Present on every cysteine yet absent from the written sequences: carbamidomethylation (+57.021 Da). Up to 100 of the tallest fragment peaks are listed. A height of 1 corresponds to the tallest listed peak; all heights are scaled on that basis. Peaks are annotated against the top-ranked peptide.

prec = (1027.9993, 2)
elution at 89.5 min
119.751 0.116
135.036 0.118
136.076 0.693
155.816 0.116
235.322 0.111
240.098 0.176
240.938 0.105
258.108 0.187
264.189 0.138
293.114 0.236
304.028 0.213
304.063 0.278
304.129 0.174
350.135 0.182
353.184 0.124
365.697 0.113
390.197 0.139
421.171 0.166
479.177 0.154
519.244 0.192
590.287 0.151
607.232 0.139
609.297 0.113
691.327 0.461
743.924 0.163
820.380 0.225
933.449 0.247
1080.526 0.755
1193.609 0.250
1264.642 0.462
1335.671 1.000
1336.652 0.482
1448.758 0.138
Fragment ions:
y(3) +NEK 390.197
y(4) +E 519.244
y(5) +A 590.287
y(6) +T 691.327
y(7) +E 820.380
y(8) +L 933.449
y(9) +F 1080.526
y(10) +I 1193.609
y(11) +A 1264.642
y(12) +A 1335.671
y(13) +I 1448.758
b(3) +EGY 350.135
b(4) +E 479.177
b(5) +Q 607.232
EQ-H2O internal 240.098
EQ internal 258.108
YE internal 293.114
YEQ internal 421.171
Y immonium 136.076
Proposed peptide: EGYEQIAAIFLETAENEK (prob. 99%)
Backbone bonds with an ion: 13 of 17; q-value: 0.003; Organism: Thermodesulfobium acidiphilum; Neutral mass: 2053.984 Da; Order not fixed by the main ion series: E1-Y3, N16-K18

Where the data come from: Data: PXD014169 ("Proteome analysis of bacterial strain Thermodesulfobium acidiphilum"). The origin of the sample is Thermodesulfobium acidiphilum. Recorded for this sample: run type: fraction series; strain: 3127-1; material: cells; extract: tryptic peptides, SCX fractionated. Digestion enzyme: trypsin. The instrument in this experiment was Q Exactive; ions were fragmented by HCD.